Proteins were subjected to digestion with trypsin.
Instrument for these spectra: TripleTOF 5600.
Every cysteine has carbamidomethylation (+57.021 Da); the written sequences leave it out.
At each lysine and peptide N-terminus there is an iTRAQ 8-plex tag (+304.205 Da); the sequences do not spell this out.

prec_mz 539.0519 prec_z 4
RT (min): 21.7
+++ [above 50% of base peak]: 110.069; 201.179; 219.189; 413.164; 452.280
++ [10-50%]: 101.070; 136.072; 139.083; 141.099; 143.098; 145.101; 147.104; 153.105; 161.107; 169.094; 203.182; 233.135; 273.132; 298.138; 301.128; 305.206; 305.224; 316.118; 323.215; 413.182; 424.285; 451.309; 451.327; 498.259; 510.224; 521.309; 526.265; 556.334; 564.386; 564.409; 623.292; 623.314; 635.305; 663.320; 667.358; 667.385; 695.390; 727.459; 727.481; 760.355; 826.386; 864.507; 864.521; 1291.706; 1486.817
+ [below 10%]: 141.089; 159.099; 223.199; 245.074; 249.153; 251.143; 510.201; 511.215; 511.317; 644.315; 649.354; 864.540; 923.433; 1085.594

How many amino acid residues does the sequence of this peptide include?
13 residues.

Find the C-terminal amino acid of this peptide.
K, lysine.

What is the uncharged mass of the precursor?
2152.178 Da, obtained as 4 × (m/z − 1.00728).

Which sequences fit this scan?
1) FSQPPAEDIHYIK	very high, 99%

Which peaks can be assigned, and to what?
immonium Q	101.070
immonium H	110.069
internal PAE	298.138
internal PAED	413.164
a1	424.285
y1	451.327
b1	452.280
a2	511.317
b2-H2O	521.309
y2	564.409
b3-H2O	649.354
y9++	695.390
y3	727.459
y4	864.521
y10	1486.817

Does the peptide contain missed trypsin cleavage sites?
None.